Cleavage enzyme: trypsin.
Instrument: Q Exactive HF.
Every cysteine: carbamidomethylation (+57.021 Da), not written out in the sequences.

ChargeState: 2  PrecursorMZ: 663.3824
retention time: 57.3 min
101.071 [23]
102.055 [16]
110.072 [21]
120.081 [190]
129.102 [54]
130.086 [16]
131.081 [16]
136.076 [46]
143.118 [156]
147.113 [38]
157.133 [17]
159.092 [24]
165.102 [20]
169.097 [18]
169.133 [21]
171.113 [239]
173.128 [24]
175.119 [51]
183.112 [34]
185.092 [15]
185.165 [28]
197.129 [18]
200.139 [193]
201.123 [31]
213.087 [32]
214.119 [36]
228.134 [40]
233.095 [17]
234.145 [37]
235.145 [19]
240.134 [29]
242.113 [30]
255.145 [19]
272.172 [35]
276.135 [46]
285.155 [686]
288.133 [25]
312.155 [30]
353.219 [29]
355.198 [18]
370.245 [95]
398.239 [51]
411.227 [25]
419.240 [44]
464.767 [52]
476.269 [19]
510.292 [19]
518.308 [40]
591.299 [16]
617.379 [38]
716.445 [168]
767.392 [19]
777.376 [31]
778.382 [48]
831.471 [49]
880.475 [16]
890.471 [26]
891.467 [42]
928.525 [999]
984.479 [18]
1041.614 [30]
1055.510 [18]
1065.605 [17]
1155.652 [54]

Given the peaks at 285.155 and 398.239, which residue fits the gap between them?
Between the peaks lies a gap of 113.084, matching leucine or isoleucine (L/I), for which the residue mass is 113.084.

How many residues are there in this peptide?
The peptide is 12 residues long.

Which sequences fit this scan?
AVNIPDVVVFPR
Match probability: 99%

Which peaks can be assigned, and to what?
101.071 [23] unassigned
102.055 [16] unassigned
110.072 [21] unassigned
120.081 [190] imm F
129.102 [54] unassigned
130.086 [16] unassigned
131.081 [16] unassigned
136.076 [46] unassigned
143.118 [156] a2
147.113 [38] unassigned
157.133 [17] unassigned
159.092 [24] unassigned
165.102 [20] unassigned
169.097 [18] unassigned
169.133 [21] unassigned
171.113 [239] b2
173.128 [24] unassigned
175.119 [51] y1
183.112 [34] unassigned
185.092 [15] internal-PD-CO
185.165 [28] unassigned
197.129 [18] unassigned
200.139 [193] internal-NI-CO
201.123 [31] unassigned
213.087 [32] internal-PD
214.119 [36] internal-VN
228.134 [40] internal-NI
233.095 [17] unassigned
234.145 [37] unassigned
235.145 [19] unassigned
240.134 [29] unassigned
242.113 [30] unassigned
255.145 [19] y2-NH3
272.172 [35] y2
276.135 [46] unassigned
285.155 [686] b3
288.133 [25] unassigned
312.155 [30] internal-PDV
353.219 [29] unassigned
355.198 [18] unassigned
370.245 [95] a4
398.239 [51] b4
411.227 [25] internal-PDVV
419.240 [44] y3
464.767 [52] y8^2
476.269 [19] unassigned
510.292 [19] internal-PDVVV
518.308 [40] y4
591.299 [16] unassigned
617.379 [38] y5
716.445 [168] y6
767.392 [19] unassigned
777.376 [31] unassigned
778.382 [48] unassigned
831.471 [49] y7
880.475 [16] unassigned
890.471 [26] unassigned
891.467 [42] unassigned
928.525 [999] y8
984.479 [18] unassigned
1041.614 [30] y9
1055.510 [18] unassigned
1065.605 [17] unassigned
1155.652 [54] y10

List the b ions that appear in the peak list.
b2, b3 and b4.

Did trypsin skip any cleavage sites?
Count: 0.